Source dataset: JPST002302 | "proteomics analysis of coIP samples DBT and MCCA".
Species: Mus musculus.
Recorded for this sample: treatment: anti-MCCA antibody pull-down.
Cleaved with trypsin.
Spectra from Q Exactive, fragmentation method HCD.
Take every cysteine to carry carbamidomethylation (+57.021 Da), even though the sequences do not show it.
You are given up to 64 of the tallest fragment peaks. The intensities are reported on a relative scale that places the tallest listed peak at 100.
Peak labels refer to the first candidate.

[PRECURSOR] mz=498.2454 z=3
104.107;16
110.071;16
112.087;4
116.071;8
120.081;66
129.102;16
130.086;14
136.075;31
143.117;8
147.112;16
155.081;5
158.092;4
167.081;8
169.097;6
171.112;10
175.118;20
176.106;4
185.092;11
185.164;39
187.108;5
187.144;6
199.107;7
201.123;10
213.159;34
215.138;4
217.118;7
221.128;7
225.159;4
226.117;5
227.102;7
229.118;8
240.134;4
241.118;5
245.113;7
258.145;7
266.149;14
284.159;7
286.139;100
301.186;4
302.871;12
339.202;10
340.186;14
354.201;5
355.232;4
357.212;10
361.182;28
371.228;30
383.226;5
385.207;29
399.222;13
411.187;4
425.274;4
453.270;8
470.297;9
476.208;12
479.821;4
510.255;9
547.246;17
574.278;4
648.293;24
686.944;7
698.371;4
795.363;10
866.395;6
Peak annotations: 112.087 (immonium R-NH3), 116.071 (a1), 120.081 (immonium F), 158.092 (y1-NH3), 175.118 (y1), 217.118 (a2), 227.102 (b2-H2O), 245.113 (b2), 266.149 (internal-PSV-H2O), 284.159 (internal-PSV), 286.139 (internal-TPS), 357.212 (internal-SVVA), 361.182 (y3), 383.226 (internal-PSVV), 385.207 (internal-TPSV), 411.187 (b4-H2O), 476.208 (y4), 510.255 (b5-H2O), 547.246 (y5), 648.293 (y6), 698.371 (b7), 795.363 (y7), 866.395 (y8)
Proposed peptide: (+42.01)-TTPSVVAFTADGER (fairly confident)
Theoretical neutral mass: 1491.7205 Da; Precursor error: -4.1 ppm; From protein: Stress-70 protein, mitochondrial (Hspa9, P38647); Taxon: Mus musculus